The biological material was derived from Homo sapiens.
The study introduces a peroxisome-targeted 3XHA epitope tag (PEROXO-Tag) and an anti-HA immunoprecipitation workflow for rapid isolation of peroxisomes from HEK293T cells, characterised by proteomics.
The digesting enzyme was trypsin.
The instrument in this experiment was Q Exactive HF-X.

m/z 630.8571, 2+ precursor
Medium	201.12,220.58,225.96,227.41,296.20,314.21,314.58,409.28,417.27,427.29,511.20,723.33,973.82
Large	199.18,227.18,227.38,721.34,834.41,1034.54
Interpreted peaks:
- 511.20: y4
- 721.34: y6
- 834.41: y7
- 1034.54: y9
- 227.18: b2
- 314.21: b3
- 427.29: b4
- 296.20: b3-H2O
- 409.28: b4-H2O
- 199.18: a2
- 201.12: int. LS
Rank 1: LLSLLPLSC[+45.9877]QK
Estimated confidence: 99%
Alternatives: none
Monoisotopic mass: 1259.6982 Da
Error: +1.2 ppm
Share of listed intensity explained: 71%
Organism: Homo sapiens
Observed mass: 1259.700 Da
Order taken from the database: P6-L7, S8-K11